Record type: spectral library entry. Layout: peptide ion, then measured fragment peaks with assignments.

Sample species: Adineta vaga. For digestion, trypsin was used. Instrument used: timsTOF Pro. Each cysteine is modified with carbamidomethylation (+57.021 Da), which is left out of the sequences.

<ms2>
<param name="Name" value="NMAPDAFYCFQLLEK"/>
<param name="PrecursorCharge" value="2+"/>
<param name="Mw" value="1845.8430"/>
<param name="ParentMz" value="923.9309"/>
<msms>
<peak mz="765.870" intensity="999" ion="y12^2+"/>
<peak mz="317.128" intensity="689" ion="b3"/>
<peak mz="801.388" intensity="556" ion="y13^2+"/>
<peak mz="1100.547" intensity="318" ion="y8"/>
<peak mz="937.480" intensity="316" ion="y7"/>
<peak mz="246.091" intensity="315" ion="b2"/>
<peak mz="1530.730" intensity="269" ion="y12"/>
<peak mz="1247.613" intensity="191" ion="y9"/>
<peak mz="600.246" intensity="169" ion="b6"/>
<peak mz="777.450" intensity="162" ion="y6"/>
<peak mz="747.311" intensity="145" ion="b7"/>
<peak mz="630.384" intensity="139" ion="y5"/>
<peak mz="502.324" intensity="137" ion="y4"/>
<peak mz="300.102" intensity="130" ion="b3-NH3"/>
<peak mz="389.241" intensity="102" ion="y3"/>
<peak mz="284.125" intensity="86" ion="int(APD)"/>
<peak mz="431.195" intensity="83" ion="int(PDAF)"/>
<peak mz="730.290" intensity="83" ion="b7-NH3"/>
<peak mz="276.155" intensity="76" ion="y2"/>
<peak mz="258.090" intensity="75"/>
<peak mz="583.224" intensity="74" ion="b6-NH3"/>
<peak mz="1318.651" intensity="71" ion="y10"/>
<peak mz="229.066" intensity="71" ion="b2-NH3"/>
<peak mz="910.376" intensity="68" ion="b8"/>
<peak mz="218.098" intensity="60" ion="a2"/>
<peak mz="594.259" intensity="60" ion="int(PDAFY)"/>
<peak mz="1029.416" intensity="57"/>
<peak mz="502.232" intensity="55"/>
<peak mz="872.406" intensity="54"/>
<peak mz="925.966" intensity="52"/>
<peak mz="299.118" intensity="52" ion="b3-H2O"/>
<peak mz="915.420" intensity="50" ion="parent-NH3^2+"/>
<peak mz="754.285" intensity="49" ion="int(PDAFYC)"/>
<peak mz="757.365" intensity="49" ion="y12-H2O^2+ isotope"/>
<peak mz="1433.675" intensity="45" ion="y11"/>
<peak mz="403.199" intensity="45"/>
<peak mz="566.263" intensity="44"/>
<peak mz="894.354" intensity="41"/>
<peak mz="1601.775" intensity="38" ion="y13"/>
<peak mz="1143.505" intensity="37"/>
<peak mz="866.902" intensity="36" ion="y14^2+"/>
<peak mz="319.125" intensity="35"/>
<peak mz="1142.503" intensity="34"/>
<peak mz="792.380" intensity="33" ion="y13-H2O^2+"/>
<peak mz="665.291" intensity="32"/>
<peak mz="676.280" intensity="32"/>
<peak mz="871.903" intensity="30"/>
<peak mz="893.356" intensity="30" ion="b8-NH3"/>
<peak mz="1255.580" intensity="30"/>
<peak mz="213.087" intensity="30" ion="int(PD)"/>
<peak mz="849.892" intensity="30"/>
<peak mz="826.397" intensity="29"/>
<peak mz="756.865" intensity="29" ion="y12-H2O^2+"/>
<peak mz="920.464" intensity="28" ion="y7-NH3"/>
<peak mz="897.899" intensity="28"/>
<peak mz="906.912" intensity="28"/>
<peak mz="582.238" intensity="28" ion="b6-H2O"/>
<peak mz="572.253" intensity="27" ion="a6"/>
<peak mz="662.333" intensity="27"/>
<peak mz="671.320" intensity="25"/>
<peak mz="806.882" intensity="25"/>
<peak mz="355.161" intensity="25" ion="int(APDA)"/>
<peak mz="849.392" intensity="25"/>
<peak mz="529.213" intensity="24" ion="b5"/>
<peak mz="901.350" intensity="24"/>
<peak mz="1384.626" intensity="22"/>
<peak mz="289.134" intensity="22" ion="a3"/>
<peak mz="1070.404" intensity="22" ion="b9"/>
<peak mz="1035.552" intensity="21"/>
<peak mz="474.238" intensity="21"/>
<peak mz="258.145" intensity="20" ion="y2-H2O"/>
<peak mz="637.298" intensity="20"/>
<peak mz="453.212" intensity="20"/>
<peak mz="777.425" intensity="19"/>
<peak mz="1101.500" intensity="19"/>
<peak mz="806.376" intensity="18"/>
<peak mz="729.309" intensity="18" ion="b7-H2O"/>
<peak mz="220.092" intensity="18"/>
<peak mz="584.217" intensity="18"/>
<peak mz="859.379" intensity="18"/>
<peak mz="549.250" intensity="17" ion="int(CFQL)"/>
<peak mz="414.178" intensity="17" ion="b4"/>
<peak mz="914.929" intensity="17" ion="parent-H2O^2+"/>
<peak mz="1531.681" intensity="17"/>
<peak mz="328.131" intensity="16"/>
<peak mz="436.163" intensity="16" ion="int(CFQ)"/>
<peak mz="500.215" intensity="16"/>
<peak mz="801.417" intensity="16"/>
<peak mz="930.414" intensity="16"/>
<peak mz="916.461" intensity="16"/>
<peak mz="247.143" intensity="15"/>
<peak mz="756.301" intensity="15"/>
<peak mz="727.298" intensity="15"/>
<peak mz="301.101" intensity="14"/>
<peak mz="1002.498" intensity="14"/>
<peak mz="1534.760" intensity="14"/>
<peak mz="684.316" intensity="14"/>
<peak mz="752.884" intensity="14"/>
<peak mz="801.864" intensity="14"/>
<peak mz="902.370" intensity="14"/>
</msms>
</ms2>
Probability correct: 99%

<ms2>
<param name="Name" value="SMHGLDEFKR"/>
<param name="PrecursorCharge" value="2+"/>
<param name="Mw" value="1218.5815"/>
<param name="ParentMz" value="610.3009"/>
<msms>
<peak mz="864.456" intensity="999" ion="y7"/>
<peak mz="501.264" intensity="921" ion="y8^2+"/>
<peak mz="579.325" intensity="237" ion="y4"/>
<peak mz="694.353" intensity="200" ion="y5"/>
<peak mz="807.438" intensity="182" ion="y6"/>
<peak mz="1001.514" intensity="179" ion="y8"/>
<peak mz="356.139" intensity="167" ion="b3"/>
<peak mz="338.126" intensity="157" ion="b3-H2O"/>
<peak mz="601.292" intensity="112" ion="parent-H2O^2+"/>
<peak mz="566.787" intensity="83" ion="y9^2+"/>
<peak mz="413.165" intensity="80" ion="b4"/>
<peak mz="641.275" intensity="77" ion="b6"/>
<peak mz="503.234" intensity="73"/>
<peak mz="450.283" intensity="65" ion="y3"/>
<peak mz="276.168" intensity="56"/>
<peak mz="770.314" intensity="53" ion="b7"/>
<peak mz="699.310" intensity="53"/>
<peak mz="601.785" intensity="47" ion="parent-NH3^2+"/>
<peak mz="583.768" intensity="44"/>
<peak mz="560.273" intensity="40"/>
<peak mz="704.334" intensity="40"/>
<peak mz="559.274" intensity="35"/>
<peak mz="946.464" intensity="34"/>
<peak mz="493.257" intensity="34"/>
<peak mz="983.510" intensity="34" ion="y8-H2O"/>
<peak mz="612.318" intensity="34"/>
<peak mz="847.437" intensity="34" ion="y7-NH3"/>
<peak mz="817.421" intensity="33"/>
<peak mz="524.755" intensity="33"/>
<peak mz="694.324" intensity="31"/>
<peak mz="895.434" intensity="30"/>
<peak mz="468.255" intensity="29"/>
<peak mz="849.442" intensity="28"/>
<peak mz="917.393" intensity="28" ion="b8"/>
<peak mz="544.293" intensity="28"/>
<peak mz="292.122" intensity="27"/>
<peak mz="616.830" intensity="27"/>
<peak mz="617.290" intensity="26"/>
<peak mz="308.118" intensity="26"/>
<peak mz="848.463" intensity="26"/>
<peak mz="531.255" intensity="26"/>
<peak mz="601.804" intensity="25"/>
<peak mz="214.156" intensity="25"/>
<peak mz="993.476" intensity="25"/>
<peak mz="542.748" intensity="25"/>
<peak mz="517.162" intensity="24"/>
<peak mz="679.286" intensity="24"/>
<peak mz="502.759" intensity="24"/>
<peak mz="681.409" intensity="23"/>
<peak mz="506.309" intensity="23"/>
<peak mz="510.263" intensity="23"/>
<peak mz="829.422" intensity="23"/>
<peak mz="580.291" intensity="23"/>
<peak mz="582.338" intensity="23"/>
<peak mz="745.320" intensity="23"/>
<peak mz="454.724" intensity="22"/>
<peak mz="603.518" intensity="22"/>
<peak mz="516.216" intensity="22"/>
<peak mz="545.628" intensity="22"/>
<peak mz="297.098" intensity="22"/>
<peak mz="993.446" intensity="22"/>
<peak mz="549.259" intensity="22"/>
<peak mz="672.779" intensity="21"/>
<peak mz="626.608" intensity="21"/>
<peak mz="734.344" intensity="21"/>
<peak mz="428.261" intensity="21"/>
<peak mz="535.296" intensity="21"/>
<peak mz="687.825" intensity="21"/>
<peak mz="501.749" intensity="20"/>
<peak mz="550.770" intensity="20"/>
<peak mz="551.784" intensity="20"/>
<peak mz="600.827" intensity="20"/>
<peak mz="624.314" intensity="20"/>
<peak mz="322.159" intensity="20"/>
<peak mz="450.740" intensity="20"/>
<peak mz="588.263" intensity="20"/>
<peak mz="514.757" intensity="20"/>
<peak mz="565.270" intensity="20"/>
<peak mz="433.231" intensity="20"/>
<peak mz="270.111" intensity="19"/>
<peak mz="572.302" intensity="19"/>
<peak mz="355.227" intensity="19"/>
<peak mz="549.248" intensity="19"/>
<peak mz="580.280" intensity="19"/>
<peak mz="550.901" intensity="19"/>
<peak mz="592.775" intensity="19"/>
<peak mz="328.145" intensity="18" ion="a3"/>
<peak mz="550.271" intensity="18"/>
<peak mz="596.315" intensity="18"/>
<peak mz="612.263" intensity="18"/>
<peak mz="615.322" intensity="18"/>
<peak mz="689.346" intensity="18"/>
<peak mz="434.272" intensity="18"/>
<peak mz="642.303" intensity="18"/>
<peak mz="219.082" intensity="18" ion="b2"/>
<peak mz="290.161" intensity="18"/>
<peak mz="709.439" intensity="18"/>
<peak mz="394.699" intensity="17"/>
<peak mz="425.248" intensity="17"/>
<peak mz="552.235" intensity="17"/>
</msms>
</ms2>
Probability correct: 99%

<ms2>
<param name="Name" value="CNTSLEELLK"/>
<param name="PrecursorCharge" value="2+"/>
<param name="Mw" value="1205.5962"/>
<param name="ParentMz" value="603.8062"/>
<msms>
<peak mz="831.482" intensity="999" ion="y7"/>
<peak mz="932.531" intensity="754" ion="y8"/>
<peak mz="744.449" intensity="689" ion="y6"/>
<peak mz="631.362" intensity="561" ion="y5"/>
<peak mz="594.802" intensity="504" ion="parent-H2O^2+"/>
<peak mz="502.326" intensity="362" ion="y4"/>
<peak mz="586.288" intensity="354"/>
<peak mz="674.384" intensity="287"/>
<peak mz="1046.574" intensity="231" ion="y9"/>
<peak mz="1029.550" intensity="216" ion="y9-NH3"/>
<peak mz="260.195" intensity="207" ion="y2"/>
<peak mz="894.461" intensity="194"/>
<peak mz="418.143" intensity="189"/>
<peak mz="930.399" intensity="162" ion="b8-NH3"/>
<peak mz="372.175" intensity="158" ion="int(LEE)"/>
<peak mz="560.256" intensity="153"/>
<peak mz="428.125" intensity="153"/>
<peak mz="230.059" intensity="145"/>
<peak mz="373.281" intensity="142" ion="y3"/>
<peak mz="1009.498" intensity="142"/>
<peak mz="275.081" intensity="137" ion="b2"/>
<peak mz="587.354" intensity="132"/>
<peak mz="804.418" intensity="129"/>
<peak mz="837.441" intensity="129"/>
<peak mz="914.528" intensity="121" ion="y8-H2O"/>
<peak mz="805.411" intensity="120"/>
<peak mz="817.301" intensity="113" ion="b7-NH3"/>
<peak mz="857.461" intensity="111"/>
<peak mz="991.492" intensity="111"/>
<peak mz="992.498" intensity="111"/>
<peak mz="376.127" intensity="106" ion="b3"/>
<peak mz="488.237" intensity="106"/>
<peak mz="429.110" intensity="103"/>
<peak mz="735.871" intensity="95"/>
<peak mz="746.464" intensity="95"/>
<peak mz="485.267" intensity="94"/>
<peak mz="515.282" intensity="92" ion="y9-NH3^2+"/>
<peak mz="590.315" intensity="89"/>
<peak mz="484.311" intensity="84" ion="y4-H2O"/>
<peak mz="402.115" intensity="82"/>
<peak mz="613.353" intensity="82" ion="y5-H2O"/>
<peak mz="258.055" intensity="80" ion="b2-NH3"/>
<peak mz="541.202" intensity="78"/>
<peak mz="460.214" intensity="77"/>
<peak mz="594.319" intensity="75"/>
<peak mz="508.206" intensity="75"/>
<peak mz="342.077" intensity="69"/>
<peak mz="401.111" intensity="68"/>
<peak mz="577.768" intensity="66"/>
<peak mz="990.484" intensity="66"/>
<peak mz="427.140" intensity="65"/>
<peak mz="657.269" intensity="64"/>
<peak mz="770.361" intensity="64"/>
<peak mz="673.343" intensity="63"/>
<peak mz="399.192" intensity="61"/>
<peak mz="631.392" intensity="61"/>
<peak mz="726.438" intensity="60" ion="y6-H2O"/>
<peak mz="212.102" intensity="60"/>
<peak mz="705.286" intensity="58" ion="b6"/>
<peak mz="661.364" intensity="56"/>
<peak mz="315.079" intensity="56"/>
<peak mz="297.055" intensity="56"/>
<peak mz="459.208" intensity="52" ion="int(SLEE)"/>
<peak mz="815.330" intensity="51"/>
<peak mz="929.409" intensity="51" ion="b8-H2O"/>
<peak mz="358.118" intensity="50" ion="b3-H2O"/>
<peak mz="913.380" intensity="49"/>
<peak mz="490.797" intensity="49"/>
<peak mz="772.326" intensity="49"/>
<peak mz="572.280" intensity="48"/>
<peak mz="687.350" intensity="48"/>
<peak mz="542.219" intensity="48"/>
<peak mz="715.356" intensity="48"/>
<peak mz="1011.535" intensity="48"/>
<peak mz="1042.507" intensity="48"/>
<peak mz="447.151" intensity="46"/>
<peak mz="478.735" intensity="46"/>
<peak mz="674.294" intensity="46"/>
<peak mz="769.382" intensity="46"/>
<peak mz="690.391" intensity="46"/>
<peak mz="813.481" intensity="46" ion="y7-H2O"/>
<peak mz="444.261" intensity="45"/>
<peak mz="548.259" intensity="45"/>
<peak mz="426.214" intensity="44"/>
<peak mz="413.145" intensity="43"/>
<peak mz="554.284" intensity="43"/>
<peak mz="825.432" intensity="43"/>
<peak mz="231.100" intensity="43"/>
<peak mz="359.101" intensity="43" ion="b3-NH3"/>
<peak mz="400.129" intensity="43"/>
<peak mz="585.795" intensity="42"/>
<peak mz="432.224" intensity="42"/>
<peak mz="787.426" intensity="42"/>
<peak mz="555.761" intensity="41"/>
<peak mz="425.245" intensity="41"/>
<peak mz="558.229" intensity="41" ion="b5-H2O"/>
<peak mz="577.282" intensity="41"/>
<peak mz="630.336" intensity="40"/>
<peak mz="594.356" intensity="39"/>
<peak mz="655.332" intensity="39"/>
</msms>
</ms2>
Probability correct: 90%
Alternatives: CNTSLEEILK (confidence 10%)

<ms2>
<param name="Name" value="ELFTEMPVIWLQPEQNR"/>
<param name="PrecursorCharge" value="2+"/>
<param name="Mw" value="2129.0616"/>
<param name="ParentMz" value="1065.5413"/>
<msms>
<peak mz="643.316" intensity="999" ion="y5"/>
<peak mz="737.317" intensity="521"/>
<peak mz="771.374" intensity="475" ion="y6"/>
<peak mz="1070.536" intensity="430" ion="y8"/>
<peak mz="884.457" intensity="309" ion="y7"/>
<peak mz="606.277" intensity="282"/>
<peak mz="588.267" intensity="193"/>
<peak mz="719.307" intensity="189"/>
<peak mz="1394.757" intensity="184"/>
<peak mz="1060.536" intensity="184" ion="b9"/>
<peak mz="947.453" intensity="151" ion="b8"/>
<peak mz="1393.753" intensity="146"/>
<peak mz="661.319" intensity="140"/>
<peak mz="570.258" intensity="122"/>
<peak mz="697.885" intensity="117"/>
<peak mz="1183.624" intensity="99" ion="y9"/>
<peak mz="1057.030" intensity="97" ion="parent-NH3^2+"/>
<peak mz="697.385" intensity="93"/>
<peak mz="1246.617" intensity="89" ion="b10"/>
<peak mz="944.472" intensity="72" ion="y15^2+"/>
<peak mz="834.373" intensity="71"/>
<peak mz="624.238" intensity="60"/>
<peak mz="709.324" intensity="58"/>
<peak mz="1487.761" intensity="57" ion="b12"/>
<peak mz="1042.532" intensity="56" ion="b9-H2O"/>
<peak mz="754.356" intensity="53" ion="y6-NH3"/>
<peak mz="364.153" intensity="49"/>
<peak mz="590.254" intensity="49"/>
<peak mz="390.203" intensity="46" ion="b3"/>
<peak mz="623.392" intensity="45"/>
<peak mz="762.907" intensity="44"/>
<peak mz="692.300" intensity="39"/>
<peak mz="919.450" intensity="38"/>
<peak mz="705.321" intensity="38"/>
<peak mz="243.133" intensity="37" ion="b2"/>
<peak mz="1056.537" intensity="34" ion="parent-H2O^2+"/>
<peak mz="372.191" intensity="31" ion="b3-H2O"/>
<peak mz="682.323" intensity="30"/>
<peak mz="289.166" intensity="30" ion="y2"/>
<peak mz="592.243" intensity="30"/>
<peak mz="870.939" intensity="30" ion="y14^2+"/>
<peak mz="929.503" intensity="30"/>
<peak mz="626.289" intensity="29" ion="y5-NH3"/>
<peak mz="510.303" intensity="28"/>
<peak mz="818.403" intensity="28"/>
<peak mz="263.104" intensity="28"/>
<peak mz="455.225" intensity="28"/>
<peak mz="752.458" intensity="27"/>
<peak mz="1219.623" intensity="27"/>
<peak mz="879.404" intensity="27"/>
<peak mz="215.141" intensity="26" ion="a2"/>
<peak mz="346.134" intensity="26"/>
<peak mz="816.361" intensity="25"/>
<peak mz="1296.711" intensity="25"/>
<peak mz="477.167" intensity="23"/>
<peak mz="751.456" intensity="23"/>
<peak mz="491.257" intensity="23" ion="b4"/>
<peak mz="1032.539" intensity="22" ion="a9"/>
<peak mz="1257.562" intensity="22"/>
<peak mz="558.257" intensity="22"/>
<peak mz="1073.556" intensity="21"/>
<peak mz="477.230" intensity="21"/>
<peak mz="816.422" intensity="20"/>
<peak mz="950.473" intensity="20"/>
<peak mz="886.479" intensity="20"/>
<peak mz="324.226" intensity="20"/>
<peak mz="1044.532" intensity="20"/>
<peak mz="693.294" intensity="20"/>
<peak mz="753.362" intensity="19" ion="y6-H2O"/>
<peak mz="701.302" intensity="19"/>
<peak mz="1048.985" intensity="19"/>
<peak mz="445.251" intensity="18"/>
<peak mz="677.314" intensity="18"/>
<peak mz="770.399" intensity="18"/>
<peak mz="1220.642" intensity="17"/>
<peak mz="529.266" intensity="17"/>
<peak mz="544.240" intensity="17"/>
<peak mz="489.197" intensity="17"/>
<peak mz="554.283" intensity="17"/>
<peak mz="473.231" intensity="16"/>
<peak mz="763.347" intensity="16"/>
<peak mz="592.262" intensity="16"/>
<peak mz="643.345" intensity="16"/>
<peak mz="1059.825" intensity="16"/>
<peak mz="645.295" intensity="16"/>
<peak mz="1024.488" intensity="16"/>
<peak mz="805.386" intensity="16"/>
<peak mz="572.245" intensity="15"/>
<peak mz="805.360" intensity="15"/>
<peak mz="475.183" intensity="15"/>
<peak mz="571.254" intensity="15"/>
<peak mz="901.449" intensity="15"/>
<peak mz="739.293" intensity="15"/>
<peak mz="930.457" intensity="15"/>
<peak mz="1117.568" intensity="14"/>
<peak mz="491.243" intensity="14"/>
<peak mz="591.250" intensity="14"/>
<peak mz="546.267" intensity="14" ion="y4"/>
<peak mz="867.434" intensity="14" ion="y7-NH3"/>
<peak mz="474.263" intensity="14"/>
</msms>
</ms2>
Probability correct: 99%